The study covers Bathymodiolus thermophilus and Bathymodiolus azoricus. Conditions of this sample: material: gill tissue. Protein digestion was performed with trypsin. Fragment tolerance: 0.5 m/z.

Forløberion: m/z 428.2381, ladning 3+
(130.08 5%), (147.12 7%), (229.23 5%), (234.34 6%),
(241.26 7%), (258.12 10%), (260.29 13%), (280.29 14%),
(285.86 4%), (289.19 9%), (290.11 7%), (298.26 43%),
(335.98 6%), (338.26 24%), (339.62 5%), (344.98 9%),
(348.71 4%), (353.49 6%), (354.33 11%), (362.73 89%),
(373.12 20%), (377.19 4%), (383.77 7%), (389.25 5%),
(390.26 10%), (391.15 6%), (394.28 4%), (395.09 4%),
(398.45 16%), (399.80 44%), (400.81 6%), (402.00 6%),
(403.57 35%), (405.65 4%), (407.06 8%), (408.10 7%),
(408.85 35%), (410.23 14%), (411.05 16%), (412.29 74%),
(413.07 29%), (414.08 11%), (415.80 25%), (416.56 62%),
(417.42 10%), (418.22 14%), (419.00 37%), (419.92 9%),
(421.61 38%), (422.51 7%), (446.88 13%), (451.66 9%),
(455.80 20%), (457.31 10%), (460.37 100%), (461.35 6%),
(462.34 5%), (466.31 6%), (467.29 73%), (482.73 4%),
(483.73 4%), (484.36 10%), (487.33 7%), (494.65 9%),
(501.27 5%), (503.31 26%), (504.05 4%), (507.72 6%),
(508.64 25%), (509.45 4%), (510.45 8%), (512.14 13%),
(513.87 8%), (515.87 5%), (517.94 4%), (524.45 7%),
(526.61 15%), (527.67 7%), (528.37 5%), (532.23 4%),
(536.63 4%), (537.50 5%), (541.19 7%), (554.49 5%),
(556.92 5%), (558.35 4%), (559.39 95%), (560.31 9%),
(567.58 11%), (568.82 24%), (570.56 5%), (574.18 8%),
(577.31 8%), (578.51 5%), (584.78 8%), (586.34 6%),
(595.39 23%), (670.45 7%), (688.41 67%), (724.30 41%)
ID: HSLEQEVSILK
Estimated confidence: 99%
Elemental formula: C56H95N15O19; Explained intensity: 50%; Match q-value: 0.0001; Precursor neutral mass: 1281.692 Da; Order not shown by the fragments: H1-L3
Peak annotations: {"y4": 460.37, "y5": 559.39, "b6++": 362.73, "b7++": 412.29, "b4": 467.29, "y6": 688.41, "b5++": 298.26, "b6": 724.30, "y7++": 408.85, "b9-H2O++": 503.31, "b10++": 568.82, "b3": 338.26, "b5": 595.39, "b8++": 455.80, "y5++": 280.29, "y2": 260.29, "b8-H2O++": 446.88, "y5 isotope": 560.31, "b5-H2O++": 289.19, "y6++": 344.98, "y1": 147.12, "y4 isotope": 461.35}